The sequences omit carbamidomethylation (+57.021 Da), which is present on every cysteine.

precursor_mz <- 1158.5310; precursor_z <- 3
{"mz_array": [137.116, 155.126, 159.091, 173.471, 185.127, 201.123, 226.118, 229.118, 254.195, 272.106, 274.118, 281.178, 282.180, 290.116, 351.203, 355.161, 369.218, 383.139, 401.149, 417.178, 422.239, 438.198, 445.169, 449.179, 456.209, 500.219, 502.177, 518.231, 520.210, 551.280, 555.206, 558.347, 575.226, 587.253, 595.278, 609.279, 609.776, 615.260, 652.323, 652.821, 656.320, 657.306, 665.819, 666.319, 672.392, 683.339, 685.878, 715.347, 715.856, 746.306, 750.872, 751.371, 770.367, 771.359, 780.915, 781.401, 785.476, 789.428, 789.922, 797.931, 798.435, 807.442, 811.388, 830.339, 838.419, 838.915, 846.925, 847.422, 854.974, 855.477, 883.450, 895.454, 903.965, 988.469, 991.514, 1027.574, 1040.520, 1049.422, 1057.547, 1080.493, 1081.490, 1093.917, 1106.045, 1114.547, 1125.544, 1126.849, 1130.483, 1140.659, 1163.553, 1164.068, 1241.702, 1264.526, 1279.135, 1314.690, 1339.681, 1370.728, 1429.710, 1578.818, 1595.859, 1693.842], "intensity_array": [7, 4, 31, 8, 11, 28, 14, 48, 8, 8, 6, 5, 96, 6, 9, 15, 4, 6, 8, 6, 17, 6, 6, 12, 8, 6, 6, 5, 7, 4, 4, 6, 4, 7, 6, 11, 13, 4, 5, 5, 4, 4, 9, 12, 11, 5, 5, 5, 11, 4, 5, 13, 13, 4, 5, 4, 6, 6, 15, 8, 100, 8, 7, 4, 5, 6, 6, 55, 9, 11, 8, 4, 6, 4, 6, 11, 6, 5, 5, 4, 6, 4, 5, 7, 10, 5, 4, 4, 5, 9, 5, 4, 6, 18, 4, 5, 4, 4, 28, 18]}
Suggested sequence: VEMGTSSQNDVDMSWIPQETLNQINK[+8.0142]AS[+79.9663]PR[+10.0083], firm
Molecular formula: C129[13C]12H228N35[15N]6O54PS2
Calculated mass: 3472.5759 Da
Cleavages seen: 18 of 29
From protein: Translocon-associated protein subunit alpha (SSR1, P43307)
Location: 241-270
Protein's organism: Homo sapiens
Order not shown by the fragments: V1-E2, M3-G4, S6-D10, S14-W15, P17-E19, T20-L21, N22-Q23
Fragment annotation:
159.091	W immonium
185.127	y1+
201.123	a2+
226.118	int(PQ)
229.118	b2+
272.106	int(MGT-H2O)
274.118	int(SW)
282.180	y2+
290.116	int(MGT)
351.203	y3-H3PO4+
355.161	int(PQE)
417.178	b4+
422.239	y4-H3PO4+
445.169	int(SQND)
449.179	y3+
456.209	int(PQET)
500.219	b5-H2O+
518.231	b5+
520.210	y4+
558.347	y5-H3PO4+
587.253	b6-H2O+
656.320	y5+
672.392	y6-H3PO4+
683.339	int(PQETLN)
685.878	y12-H3PO4++
770.367	y6+
771.359	y6+ 13C
785.476	y7-H3PO4+
798.435	y14-H3PO4++
838.419	y14-H2O++
838.915	y14-NH3++
847.422	y14++
854.974	y15-H3PO4++
855.477	y15-H3PO4++ 13C
883.450	y7+
895.454	y15-NH3++
903.965	y15++
1027.574	y9-H3PO4+
1040.520	y17++
1049.422	b10+
1106.045	y18++
1125.544	y9+
1130.483	b11-H2O+
1140.659	y10-H3PO4+
1163.553	y19++
1164.068	y19++ 13C
1241.702	y11-H3PO4+
1339.681	y11+
1429.710	y25-H3PO4++
1595.859	y14-H3PO4+
1693.842	y14+

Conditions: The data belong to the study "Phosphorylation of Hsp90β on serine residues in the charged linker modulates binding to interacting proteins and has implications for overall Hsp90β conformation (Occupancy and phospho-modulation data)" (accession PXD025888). The sample derives from Homo sapiens. Instrument = Orbitrap Fusion.